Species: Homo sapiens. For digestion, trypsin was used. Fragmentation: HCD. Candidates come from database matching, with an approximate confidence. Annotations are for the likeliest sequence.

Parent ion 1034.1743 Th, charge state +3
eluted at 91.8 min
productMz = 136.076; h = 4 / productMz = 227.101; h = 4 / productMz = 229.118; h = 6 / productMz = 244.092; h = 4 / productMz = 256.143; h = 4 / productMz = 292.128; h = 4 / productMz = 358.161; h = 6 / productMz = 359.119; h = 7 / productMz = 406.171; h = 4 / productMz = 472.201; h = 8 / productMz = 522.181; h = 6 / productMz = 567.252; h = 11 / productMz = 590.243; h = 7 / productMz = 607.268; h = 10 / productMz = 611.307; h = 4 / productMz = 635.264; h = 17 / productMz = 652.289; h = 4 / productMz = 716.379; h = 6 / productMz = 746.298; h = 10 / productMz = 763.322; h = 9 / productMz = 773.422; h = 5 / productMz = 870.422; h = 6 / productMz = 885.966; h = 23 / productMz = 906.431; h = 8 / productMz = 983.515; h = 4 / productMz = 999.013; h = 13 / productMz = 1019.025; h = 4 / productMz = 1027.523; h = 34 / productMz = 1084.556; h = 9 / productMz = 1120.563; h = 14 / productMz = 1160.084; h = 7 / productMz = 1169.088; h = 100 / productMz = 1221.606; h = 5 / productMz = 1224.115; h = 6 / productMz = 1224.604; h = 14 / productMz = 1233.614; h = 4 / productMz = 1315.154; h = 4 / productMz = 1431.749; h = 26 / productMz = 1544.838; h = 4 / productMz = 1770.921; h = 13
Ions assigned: 870.422 y6, 983.515 y7 +L, 1084.556 y8 +T, 1221.606 y9 +H, 611.307 y9^2, 1431.749 y11 +PL, 716.379 y11^2, 1544.838 y12 +L, 1770.921 y14 +PE, 885.966 y14^2, 999.013 y16^2 +PE, 1027.523 y17^2 +G, 1120.563 y18^2 +W, 1169.088 y19^2 +P, 229.118 b2 +LD, 358.161 b3 +E, 472.201 b4 +N, 635.264 b5 +Y, 763.322 b6 +Q, 1160.084 y19-H2O^2, 1224.115 y20-H2O^2, 1224.604 y20-NH3^2, 746.298 b6-NH3, 607.268 a5, 227.101 PE internal, 244.092 EN internal, 292.128 YQ internal, 359.119 DEN internal, 406.171 NYQ internal, 522.181 DENY internal, 567.252 PWGPE internal, 136.076 Imm-Y
First choice: LDENYQPWGPEPELPLHTLFFNTWR as its M+1 isotope
Certainty: very likely, 90%
Alternatives: nothing close
PTMs: none; Calculated mass: 3098.4927 Da; Matched intensity: 91%; Bonds covered: 15 of 24; Order not fixed by the main ion series: L1-D2, P10-E11, P12-E13, P15-L16, F20-R25